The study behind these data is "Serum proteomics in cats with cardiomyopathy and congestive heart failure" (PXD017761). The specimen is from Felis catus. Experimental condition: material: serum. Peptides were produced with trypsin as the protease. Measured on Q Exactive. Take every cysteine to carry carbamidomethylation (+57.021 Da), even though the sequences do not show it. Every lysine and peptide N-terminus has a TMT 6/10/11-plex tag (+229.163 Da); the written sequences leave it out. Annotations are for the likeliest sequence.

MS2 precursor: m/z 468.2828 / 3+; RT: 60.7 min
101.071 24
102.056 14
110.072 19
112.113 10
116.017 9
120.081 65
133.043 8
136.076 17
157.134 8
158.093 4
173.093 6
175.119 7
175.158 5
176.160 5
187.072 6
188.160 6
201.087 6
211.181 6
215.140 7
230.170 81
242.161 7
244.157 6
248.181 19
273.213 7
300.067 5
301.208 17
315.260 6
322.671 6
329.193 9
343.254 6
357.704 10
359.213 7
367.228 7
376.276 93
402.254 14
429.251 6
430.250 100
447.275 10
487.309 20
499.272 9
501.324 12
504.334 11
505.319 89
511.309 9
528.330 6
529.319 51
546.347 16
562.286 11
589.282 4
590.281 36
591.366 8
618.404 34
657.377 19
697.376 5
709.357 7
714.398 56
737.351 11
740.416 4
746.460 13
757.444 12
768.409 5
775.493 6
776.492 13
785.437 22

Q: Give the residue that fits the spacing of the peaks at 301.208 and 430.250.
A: The observed gap, 129.042, agrees with the residue mass of glutamate (E), 129.043.

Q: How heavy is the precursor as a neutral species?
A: M = (m/z − 1.00728) × 3 = 1401.827 Da.

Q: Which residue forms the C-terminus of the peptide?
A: Lysine, symbol K.

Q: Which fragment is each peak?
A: 101.071 imm. Q, 102.056 imm. E, 230.170 whole tag, 244.157 y2-18^2, 273.213 a1, 301.208 b1, 376.276 y1, 402.254 a2, 429.251 y6-17^2, 430.250 b2, 487.309 y2-18, 501.324 a3, 505.319 y2, 511.309 b3-18, 529.319 b3, 618.404 y3, 657.377 b4, 697.376 b5-17, 714.398 b5, 746.460 y5, 757.444 a6, 768.409 b6-17, 785.437 b6

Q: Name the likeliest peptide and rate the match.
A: AEVQGALEK
Est. probability: 99%

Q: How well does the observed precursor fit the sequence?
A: theoretical_mz=468.2817; error=+2.3 ppm.

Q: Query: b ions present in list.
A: b1, b2, b3, b4, b5 and b6.

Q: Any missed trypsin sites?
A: None present.

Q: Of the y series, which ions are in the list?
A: y1, y2, y3 and y5.